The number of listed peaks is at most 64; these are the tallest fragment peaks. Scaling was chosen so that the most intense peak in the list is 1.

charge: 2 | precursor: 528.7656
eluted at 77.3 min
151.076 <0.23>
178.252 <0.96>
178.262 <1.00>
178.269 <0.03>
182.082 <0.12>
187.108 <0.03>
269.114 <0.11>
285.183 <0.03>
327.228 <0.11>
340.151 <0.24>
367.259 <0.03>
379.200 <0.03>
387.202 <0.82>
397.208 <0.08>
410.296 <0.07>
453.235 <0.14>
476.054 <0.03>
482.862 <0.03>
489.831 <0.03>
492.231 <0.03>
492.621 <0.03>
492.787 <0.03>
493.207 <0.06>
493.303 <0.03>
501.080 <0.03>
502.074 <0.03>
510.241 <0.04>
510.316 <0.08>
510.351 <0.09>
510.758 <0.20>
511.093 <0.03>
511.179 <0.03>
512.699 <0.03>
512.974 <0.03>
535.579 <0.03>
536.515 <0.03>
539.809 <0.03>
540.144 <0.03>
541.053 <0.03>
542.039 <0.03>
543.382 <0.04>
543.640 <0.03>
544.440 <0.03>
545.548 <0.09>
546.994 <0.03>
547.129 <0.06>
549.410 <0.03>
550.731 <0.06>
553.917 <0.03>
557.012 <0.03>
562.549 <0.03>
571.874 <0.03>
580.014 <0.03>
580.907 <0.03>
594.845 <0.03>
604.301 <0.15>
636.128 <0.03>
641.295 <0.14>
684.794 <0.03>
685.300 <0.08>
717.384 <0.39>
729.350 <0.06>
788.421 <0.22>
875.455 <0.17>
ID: EVVFELASY [secure]
Elemental formula: C50H73N9O16; Theoretical neutral mass: 1055.5175 Da; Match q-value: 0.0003; Measured neutral mass: 1055.517 Da; Residues whose order the peaks leave open: E1-V3, F4-E5
Peak labels:
182.082,y(1)
269.114,y(2)
340.151,y(3)
453.235,y(4)
604.301,b(5)
717.384,b(6)
729.350,y(6)
788.421,b(7)
875.455,b(8)

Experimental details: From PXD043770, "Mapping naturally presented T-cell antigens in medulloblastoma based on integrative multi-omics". This sample is of Homo sapiens origin. Recorded for this sample: material: brain tumor tissue; clinical group: medulloblastoma; extract: HLA class I immunoprecipitation (W6/32). Digestion enzyme: none used. Fragmentation: CID; instrument: Orbitrap Fusion Lumos.